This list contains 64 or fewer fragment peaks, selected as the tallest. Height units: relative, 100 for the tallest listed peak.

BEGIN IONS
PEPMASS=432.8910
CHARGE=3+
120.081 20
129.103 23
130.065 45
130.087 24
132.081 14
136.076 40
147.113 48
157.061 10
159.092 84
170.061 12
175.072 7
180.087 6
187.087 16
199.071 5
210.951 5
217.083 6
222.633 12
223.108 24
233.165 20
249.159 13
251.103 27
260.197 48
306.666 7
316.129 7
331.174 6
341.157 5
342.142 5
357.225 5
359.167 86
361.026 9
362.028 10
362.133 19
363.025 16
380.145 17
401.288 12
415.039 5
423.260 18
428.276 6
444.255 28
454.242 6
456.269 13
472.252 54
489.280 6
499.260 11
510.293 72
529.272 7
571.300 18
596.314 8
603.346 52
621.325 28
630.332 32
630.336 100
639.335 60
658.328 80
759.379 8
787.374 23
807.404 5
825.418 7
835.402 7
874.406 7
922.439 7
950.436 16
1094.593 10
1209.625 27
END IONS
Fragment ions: 129.103 (y1-H2O) | 130.087 (y1-NH3) | 136.076 (Imm-Y) | 147.113 (y1) | 159.092 (Imm-W) | 175.072 (a2) | 180.087 (b3++) | 199.071 (internal ES-H2O) | 217.083 (internal ES) | 223.108 (internal SY-CO) | 251.103 (internal SY) | 260.197 (y2) | 316.129 (internal WE) | 331.174 (a3) | 341.157 (b3-H2O) | 342.142 (b3-NH3) | 359.167 (b3) | 362.133 (internal ESY-H2O) | 380.145 (internal ESY) | 423.260 (y3) | 444.255 (a4) | 454.242 (b4-H2O) | 456.269 (internal RLW) | 472.252 (b4) | 510.293 (y4) | 571.300 (internal DRLW) | 596.314 (y9-H2O++) | 621.325 (y5-H2O) | 630.336 (a5) | 639.335 (y5) | 658.328 (b5) | 759.379 (a6) | 787.374 (b6) | 807.404 (y6-H2O) | 825.418 (y6) | 874.406 (b7) | 1094.593 (y8) | 1209.625 (y9)
Candidate: SDRLWESYIK
Confidence in the match: 99%
PTMs: none; Matched intensity: 74%; Neutral mass: 1295.651 Da

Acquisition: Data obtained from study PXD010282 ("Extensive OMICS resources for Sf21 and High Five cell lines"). Organisms in this study: Spodoptera frugiperda and Trichoplusia ni. The sample: strain: High Five; material: cells; extract: tryptic peptides, high pH reversed-phase prefractionated; method: MaxQuant Andromeda peak list, HCD FTMS. Digestion was done with trypsin. The software merged each recognised isotope cluster into one peak at charge 1.